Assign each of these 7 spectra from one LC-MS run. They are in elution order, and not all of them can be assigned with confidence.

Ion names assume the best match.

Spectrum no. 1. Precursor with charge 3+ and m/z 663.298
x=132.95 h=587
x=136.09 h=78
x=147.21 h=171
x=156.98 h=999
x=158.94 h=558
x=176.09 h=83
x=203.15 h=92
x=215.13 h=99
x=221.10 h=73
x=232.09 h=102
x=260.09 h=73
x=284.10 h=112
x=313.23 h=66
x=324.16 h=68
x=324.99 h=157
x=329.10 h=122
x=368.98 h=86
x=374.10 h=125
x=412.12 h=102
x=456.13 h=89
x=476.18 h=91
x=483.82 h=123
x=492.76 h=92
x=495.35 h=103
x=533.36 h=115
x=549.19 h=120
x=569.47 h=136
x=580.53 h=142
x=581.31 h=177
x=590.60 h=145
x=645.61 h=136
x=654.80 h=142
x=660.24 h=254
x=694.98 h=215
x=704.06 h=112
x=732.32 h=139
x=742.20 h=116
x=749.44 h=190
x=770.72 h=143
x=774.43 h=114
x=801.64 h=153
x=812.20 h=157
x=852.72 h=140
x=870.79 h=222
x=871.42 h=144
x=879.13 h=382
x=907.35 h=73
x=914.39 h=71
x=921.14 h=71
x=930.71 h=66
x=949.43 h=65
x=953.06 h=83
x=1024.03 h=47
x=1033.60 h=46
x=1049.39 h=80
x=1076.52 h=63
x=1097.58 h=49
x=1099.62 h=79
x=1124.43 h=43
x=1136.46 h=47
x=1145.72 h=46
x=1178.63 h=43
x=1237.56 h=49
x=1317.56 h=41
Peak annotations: no ion series assigned
Likeliest peptide: unknown
Neutral mass: 1986.872 Da

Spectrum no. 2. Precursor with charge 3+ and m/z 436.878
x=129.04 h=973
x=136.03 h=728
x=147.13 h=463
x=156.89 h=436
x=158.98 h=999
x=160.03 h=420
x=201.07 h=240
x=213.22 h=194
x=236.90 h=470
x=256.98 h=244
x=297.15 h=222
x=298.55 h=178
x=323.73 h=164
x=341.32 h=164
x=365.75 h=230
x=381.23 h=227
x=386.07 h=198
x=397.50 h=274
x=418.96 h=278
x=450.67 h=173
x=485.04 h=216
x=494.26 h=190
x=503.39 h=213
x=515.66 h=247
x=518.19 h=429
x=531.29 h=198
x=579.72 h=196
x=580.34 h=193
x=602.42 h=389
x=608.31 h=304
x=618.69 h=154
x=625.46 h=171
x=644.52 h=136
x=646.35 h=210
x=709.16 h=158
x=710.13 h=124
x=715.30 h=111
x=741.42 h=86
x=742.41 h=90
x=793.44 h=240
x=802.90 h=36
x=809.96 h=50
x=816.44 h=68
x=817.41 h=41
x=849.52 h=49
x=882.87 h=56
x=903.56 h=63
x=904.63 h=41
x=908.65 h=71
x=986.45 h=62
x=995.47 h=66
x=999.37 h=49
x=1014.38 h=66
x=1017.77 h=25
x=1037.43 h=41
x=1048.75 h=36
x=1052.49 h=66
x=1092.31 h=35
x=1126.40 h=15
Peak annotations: no ion series assigned
Likeliest peptide: no confident match
Neutral mass: 1307.612 Da

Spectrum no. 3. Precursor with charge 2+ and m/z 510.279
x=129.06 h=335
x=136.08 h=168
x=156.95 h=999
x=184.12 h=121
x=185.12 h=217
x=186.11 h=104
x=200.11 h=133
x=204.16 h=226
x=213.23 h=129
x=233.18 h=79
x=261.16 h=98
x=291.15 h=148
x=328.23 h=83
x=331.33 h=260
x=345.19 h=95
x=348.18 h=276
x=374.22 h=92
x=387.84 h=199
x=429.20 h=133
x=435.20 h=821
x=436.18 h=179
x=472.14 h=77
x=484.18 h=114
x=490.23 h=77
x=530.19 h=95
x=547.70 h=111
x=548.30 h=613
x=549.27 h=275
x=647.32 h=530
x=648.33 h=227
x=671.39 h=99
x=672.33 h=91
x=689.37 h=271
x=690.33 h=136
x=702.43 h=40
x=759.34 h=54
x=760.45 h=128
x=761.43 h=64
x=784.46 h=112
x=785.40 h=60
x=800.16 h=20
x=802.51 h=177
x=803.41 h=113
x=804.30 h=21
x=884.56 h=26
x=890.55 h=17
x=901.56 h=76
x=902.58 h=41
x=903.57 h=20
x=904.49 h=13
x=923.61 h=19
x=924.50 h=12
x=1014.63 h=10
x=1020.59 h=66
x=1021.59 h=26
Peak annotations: 129.06 [b2] | 331.33 [y3 or b4] | 345.19 [y7 2+] | 671.39 [b8-H2O] | 689.37 [b8 or y7] | 760.45 [b9] | 761.43 [b9 isotope]
Likeliest peptide: AGTTFGPGALK
Match probability: 30%
Neutral mass: 1018.543 Da

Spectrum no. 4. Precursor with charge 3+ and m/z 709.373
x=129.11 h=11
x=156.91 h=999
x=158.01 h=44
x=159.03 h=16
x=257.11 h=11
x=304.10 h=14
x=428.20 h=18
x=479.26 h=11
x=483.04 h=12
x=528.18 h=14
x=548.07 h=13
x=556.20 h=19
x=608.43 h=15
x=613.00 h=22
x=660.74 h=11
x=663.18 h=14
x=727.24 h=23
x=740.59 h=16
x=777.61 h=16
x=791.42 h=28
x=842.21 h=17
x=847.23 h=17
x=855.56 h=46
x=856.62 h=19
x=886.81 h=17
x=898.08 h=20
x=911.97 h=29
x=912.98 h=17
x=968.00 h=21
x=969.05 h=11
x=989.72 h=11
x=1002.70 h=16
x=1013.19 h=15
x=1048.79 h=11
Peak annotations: 613.00 [b11 2+] | 727.24 [b13 2+] | 791.42 [b14 2+] | 911.97 [b16 2+]
Likeliest peptide: SRGRVAIDQQLTQQQLNGN
Match probability: 90%
Formula: C86H148N32O31; Protein: PHD finger protein 6 (Phf6, Q9D4J7); Organism: Mus musculus; Neutral mass: 2125.097 Da

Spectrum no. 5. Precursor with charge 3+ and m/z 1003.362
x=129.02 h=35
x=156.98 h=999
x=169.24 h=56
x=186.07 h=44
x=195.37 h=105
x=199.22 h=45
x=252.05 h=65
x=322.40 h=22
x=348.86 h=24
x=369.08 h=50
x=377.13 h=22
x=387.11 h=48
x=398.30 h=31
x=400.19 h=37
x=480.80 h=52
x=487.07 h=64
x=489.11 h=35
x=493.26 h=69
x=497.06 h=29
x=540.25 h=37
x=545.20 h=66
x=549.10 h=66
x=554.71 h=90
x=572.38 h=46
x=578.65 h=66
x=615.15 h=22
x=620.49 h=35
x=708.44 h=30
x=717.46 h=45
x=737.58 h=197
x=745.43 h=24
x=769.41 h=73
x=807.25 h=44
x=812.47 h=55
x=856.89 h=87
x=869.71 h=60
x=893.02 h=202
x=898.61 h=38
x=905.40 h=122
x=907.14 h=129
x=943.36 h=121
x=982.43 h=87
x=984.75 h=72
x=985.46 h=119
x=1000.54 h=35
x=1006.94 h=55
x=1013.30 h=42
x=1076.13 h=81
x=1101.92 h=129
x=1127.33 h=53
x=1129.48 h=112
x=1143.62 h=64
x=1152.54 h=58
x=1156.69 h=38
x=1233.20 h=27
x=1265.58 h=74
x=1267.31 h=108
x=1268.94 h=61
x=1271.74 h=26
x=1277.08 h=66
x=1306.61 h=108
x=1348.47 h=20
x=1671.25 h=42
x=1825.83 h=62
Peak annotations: no ion series assigned
Likeliest peptide: not identified
Neutral mass: 3007.064 Da

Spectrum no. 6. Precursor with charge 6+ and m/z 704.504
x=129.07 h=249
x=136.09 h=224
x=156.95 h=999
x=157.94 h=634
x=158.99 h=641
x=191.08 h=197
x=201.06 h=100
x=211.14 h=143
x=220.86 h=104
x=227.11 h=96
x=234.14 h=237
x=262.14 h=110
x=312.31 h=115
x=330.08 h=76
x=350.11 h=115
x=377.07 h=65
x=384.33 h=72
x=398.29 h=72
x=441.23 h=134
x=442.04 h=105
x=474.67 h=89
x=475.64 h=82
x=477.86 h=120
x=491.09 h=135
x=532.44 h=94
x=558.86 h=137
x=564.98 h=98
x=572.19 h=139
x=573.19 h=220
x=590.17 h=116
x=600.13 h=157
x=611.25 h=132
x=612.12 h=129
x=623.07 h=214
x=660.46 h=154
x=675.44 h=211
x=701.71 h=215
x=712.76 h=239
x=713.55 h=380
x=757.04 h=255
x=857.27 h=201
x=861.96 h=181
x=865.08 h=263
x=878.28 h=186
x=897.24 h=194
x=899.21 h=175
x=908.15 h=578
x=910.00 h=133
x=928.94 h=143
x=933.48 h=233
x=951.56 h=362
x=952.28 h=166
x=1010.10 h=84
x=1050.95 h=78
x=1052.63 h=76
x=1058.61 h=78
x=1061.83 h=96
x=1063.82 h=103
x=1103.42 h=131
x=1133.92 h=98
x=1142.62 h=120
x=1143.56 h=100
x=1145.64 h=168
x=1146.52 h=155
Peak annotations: no ion series assigned
Likeliest peptide: none found
Neutral mass: 4220.980 Da

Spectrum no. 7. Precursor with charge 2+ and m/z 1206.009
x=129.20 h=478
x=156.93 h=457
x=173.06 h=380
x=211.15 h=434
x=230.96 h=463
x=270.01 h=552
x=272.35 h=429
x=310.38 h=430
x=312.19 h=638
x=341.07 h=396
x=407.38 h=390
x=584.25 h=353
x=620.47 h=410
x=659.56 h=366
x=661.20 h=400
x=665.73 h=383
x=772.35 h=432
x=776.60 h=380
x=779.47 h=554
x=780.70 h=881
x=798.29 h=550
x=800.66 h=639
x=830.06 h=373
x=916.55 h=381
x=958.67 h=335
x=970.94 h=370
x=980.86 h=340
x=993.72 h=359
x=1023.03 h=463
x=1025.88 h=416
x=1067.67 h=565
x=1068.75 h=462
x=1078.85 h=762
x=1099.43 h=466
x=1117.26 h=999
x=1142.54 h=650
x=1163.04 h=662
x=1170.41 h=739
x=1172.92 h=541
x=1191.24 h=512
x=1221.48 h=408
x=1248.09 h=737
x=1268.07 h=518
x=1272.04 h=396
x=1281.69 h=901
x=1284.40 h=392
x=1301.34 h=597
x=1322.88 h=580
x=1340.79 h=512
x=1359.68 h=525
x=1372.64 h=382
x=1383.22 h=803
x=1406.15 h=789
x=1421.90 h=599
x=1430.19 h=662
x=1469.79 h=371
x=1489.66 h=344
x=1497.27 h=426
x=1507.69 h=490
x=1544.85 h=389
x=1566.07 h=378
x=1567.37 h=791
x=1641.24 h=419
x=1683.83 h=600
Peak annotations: no ion series assigned
Likeliest peptide: unknown
Neutral mass: 2410.003 Da

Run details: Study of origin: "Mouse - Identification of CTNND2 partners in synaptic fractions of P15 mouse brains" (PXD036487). Material from Mus musculus was analysed. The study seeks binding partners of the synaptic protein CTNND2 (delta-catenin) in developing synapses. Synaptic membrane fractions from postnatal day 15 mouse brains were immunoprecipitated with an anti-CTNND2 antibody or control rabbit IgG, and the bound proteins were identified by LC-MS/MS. Experimental condition: strain: Swiss; material: brain synaptic membrane fraction; time: postnatal day 15. Digestion protease: trypsin. Precursors were fragmented using HCD; instrument: Orbitrap Fusion. MS2 resolution: low (0.5 m/z tolerance).